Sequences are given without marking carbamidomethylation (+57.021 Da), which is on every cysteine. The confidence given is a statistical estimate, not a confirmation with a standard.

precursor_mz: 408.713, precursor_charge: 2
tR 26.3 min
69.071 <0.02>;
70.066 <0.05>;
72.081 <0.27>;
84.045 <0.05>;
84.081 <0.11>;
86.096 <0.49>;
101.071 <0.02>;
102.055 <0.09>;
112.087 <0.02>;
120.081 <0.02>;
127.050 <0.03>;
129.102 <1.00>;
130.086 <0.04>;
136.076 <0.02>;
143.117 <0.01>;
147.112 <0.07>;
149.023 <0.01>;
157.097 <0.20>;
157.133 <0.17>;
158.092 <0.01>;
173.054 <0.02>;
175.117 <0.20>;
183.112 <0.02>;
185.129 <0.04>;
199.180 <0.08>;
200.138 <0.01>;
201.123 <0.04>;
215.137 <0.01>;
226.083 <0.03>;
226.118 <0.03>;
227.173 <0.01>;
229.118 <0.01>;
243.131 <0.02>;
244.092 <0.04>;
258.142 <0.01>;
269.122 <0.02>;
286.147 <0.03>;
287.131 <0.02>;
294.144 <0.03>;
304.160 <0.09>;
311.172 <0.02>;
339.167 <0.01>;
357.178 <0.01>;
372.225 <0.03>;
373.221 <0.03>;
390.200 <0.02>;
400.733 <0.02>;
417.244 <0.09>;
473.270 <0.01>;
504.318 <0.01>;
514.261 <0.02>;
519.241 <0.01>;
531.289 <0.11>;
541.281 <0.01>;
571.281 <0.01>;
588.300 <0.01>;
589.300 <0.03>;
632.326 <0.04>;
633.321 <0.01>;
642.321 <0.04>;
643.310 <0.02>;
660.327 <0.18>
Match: GVENIER (prob. 98%)
Modifications: none
Matched intensity: 74%
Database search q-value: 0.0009
Organism: Saccharomyces cerevisiae
Observed mass: 815.411 Da
Marked peaks:
mz,ion
72.081,Imm-V
84.045,Imm-E-H2O
86.096,Imm-L/I
102.055,Imm-E
112.087,Imm-R-NH3
129.102,a2
157.097,b2
158.092,y1-NH3
175.117,y1
201.123,int(VE-CO)
215.137,int(IE-CO)
226.083,int(EN-H2O)
229.118,int(VE)
243.131,int(IE)
244.092,int(EN)
258.142,a3
286.147,y2-H2O
287.131,y2-NH3
304.160,y2
339.167,int(ENI-H2O)
357.178,int(ENI)
417.244,y3
514.261,y4-NH3
531.289,y4
642.321,b6
643.310,y5-NH3
660.327,y5

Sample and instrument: Material from Saccharomyces cerevisiae was analysed. Experimental condition: strain: S288c (ATCC 204508); material: tryptic digest of whole cells with spiked-in protein digests; spike-in mixture: sample 1. Digestion of the proteins employed trypsin. Instrument: Q Exactive (fragmentation by HCD).